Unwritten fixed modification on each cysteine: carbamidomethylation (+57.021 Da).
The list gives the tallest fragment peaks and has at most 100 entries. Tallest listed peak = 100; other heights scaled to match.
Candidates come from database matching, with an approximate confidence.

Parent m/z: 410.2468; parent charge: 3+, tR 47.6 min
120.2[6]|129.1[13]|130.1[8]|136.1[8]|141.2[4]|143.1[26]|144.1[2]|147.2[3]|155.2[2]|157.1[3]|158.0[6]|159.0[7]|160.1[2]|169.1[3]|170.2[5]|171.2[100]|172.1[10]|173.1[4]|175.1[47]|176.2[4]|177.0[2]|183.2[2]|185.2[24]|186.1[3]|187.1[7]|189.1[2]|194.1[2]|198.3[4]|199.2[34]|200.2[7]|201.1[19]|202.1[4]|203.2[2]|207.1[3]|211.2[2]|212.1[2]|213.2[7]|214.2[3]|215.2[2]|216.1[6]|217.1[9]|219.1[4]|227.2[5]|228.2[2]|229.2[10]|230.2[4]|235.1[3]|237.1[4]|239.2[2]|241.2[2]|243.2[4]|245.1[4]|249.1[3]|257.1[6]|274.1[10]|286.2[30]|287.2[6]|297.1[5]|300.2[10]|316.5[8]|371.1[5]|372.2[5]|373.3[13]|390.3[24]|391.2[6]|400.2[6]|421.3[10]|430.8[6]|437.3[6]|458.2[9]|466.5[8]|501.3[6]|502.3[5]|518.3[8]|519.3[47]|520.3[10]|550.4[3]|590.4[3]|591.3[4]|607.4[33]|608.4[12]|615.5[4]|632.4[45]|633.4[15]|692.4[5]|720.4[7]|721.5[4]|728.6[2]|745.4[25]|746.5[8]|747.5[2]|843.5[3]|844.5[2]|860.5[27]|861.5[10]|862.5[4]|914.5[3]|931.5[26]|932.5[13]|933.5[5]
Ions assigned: 157.1: y(1)-H2O; 171.2: a(2); 175.1: y(1); 185.2: b(4)++; 199.2: b(2); 286.2: y(2)-NH3; 373.3: y(6)++ or y(3)-NH3; 390.3: y(3); 391.2: y(3) isotope; 430.8: y(7)++; 501.3: y(4)-H2O; 519.3: y(4); 520.3: y(4) isotope; 632.4: y(5); 633.4: y(5) isotope; 745.4: y(6); 746.5: y(6) isotope; 860.5: y(7); 861.5: y(7) isotope; 931.5: y(8); 932.5: y(8) isotope
Peptide: VVVADLLESKR (prob. 0.99)
Chemical formula: C54H97N15O17 | Matched intensity: 54% | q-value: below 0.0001 | Organism: Mycolicibacterium smegmatis

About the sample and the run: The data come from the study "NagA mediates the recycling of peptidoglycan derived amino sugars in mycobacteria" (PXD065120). The sample material stems from Mycolicibacterium smegmatis. Experimental condition: material: whole cells; medium: Middlebrook 7H9; time: mid-exponential phase (OD600 0.8); genotype: wild type. The digesting enzyme was trypsin. Acquired on Orbitrap Fusion. Fragment m/z values are accurate only to about 0.5.